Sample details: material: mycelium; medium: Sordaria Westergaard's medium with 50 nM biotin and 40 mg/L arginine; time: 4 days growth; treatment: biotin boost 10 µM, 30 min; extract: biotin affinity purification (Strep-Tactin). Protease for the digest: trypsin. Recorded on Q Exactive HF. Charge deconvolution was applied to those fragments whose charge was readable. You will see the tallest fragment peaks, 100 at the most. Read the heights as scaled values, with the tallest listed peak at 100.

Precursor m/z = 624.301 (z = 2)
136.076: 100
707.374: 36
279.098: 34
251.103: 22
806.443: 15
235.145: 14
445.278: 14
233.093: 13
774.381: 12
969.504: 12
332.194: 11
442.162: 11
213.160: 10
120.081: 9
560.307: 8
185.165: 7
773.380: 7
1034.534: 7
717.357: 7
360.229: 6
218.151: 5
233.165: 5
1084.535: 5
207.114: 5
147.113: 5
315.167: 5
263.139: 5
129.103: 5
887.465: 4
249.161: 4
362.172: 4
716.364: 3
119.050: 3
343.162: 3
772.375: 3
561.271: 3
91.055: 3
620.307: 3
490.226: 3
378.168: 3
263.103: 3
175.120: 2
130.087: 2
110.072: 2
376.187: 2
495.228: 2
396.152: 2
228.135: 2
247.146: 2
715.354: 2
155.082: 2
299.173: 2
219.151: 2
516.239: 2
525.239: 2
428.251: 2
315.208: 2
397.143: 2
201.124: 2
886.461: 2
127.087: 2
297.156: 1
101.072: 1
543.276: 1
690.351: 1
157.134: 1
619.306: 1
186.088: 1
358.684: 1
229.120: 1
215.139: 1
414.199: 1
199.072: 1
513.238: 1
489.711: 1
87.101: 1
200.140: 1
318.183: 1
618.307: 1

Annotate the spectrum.
y1 (147.113); y2 (218.151); y3 (332.194); y4 (445.278); y5 (560.307); y6 (707.374); y7 (806.443); y8 (969.504); y9 (1084.535); b2 (279.098); b3 (442.162); y1-H2O (129.103); y1-NH3 (130.087); y2-H2O (200.140); y2-NH3 (201.124); y3-NH3 (315.167); y4-NH3 (428.251); y5-NH3 (543.276); y6-NH3 (690.351); a2 (251.103); NA internal (186.088); VF-CO internal (219.151); LN internal (228.135); DL internal (229.120); YV-CO internal (235.145); VF internal (247.146); FD internal (263.103); YV internal (263.139); LNA internal (299.173); DLN internal (343.162); VFD internal (362.172); FDL internal (376.187); DYV internal (378.168); DLNA internal (414.199); DYVF internal (525.239); immonium F (120.081); immonium Y (136.076)

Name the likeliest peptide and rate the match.
YDYVFDLNAK (very strong)

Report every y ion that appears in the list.
y1, y2, y3, y4, y5, y6, y7, y8 and y9.

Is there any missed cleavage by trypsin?
None were missed.

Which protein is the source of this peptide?
Putative tetrahydroxynaphthalene reductase (teh, A7DWM4), residues 116 to 125.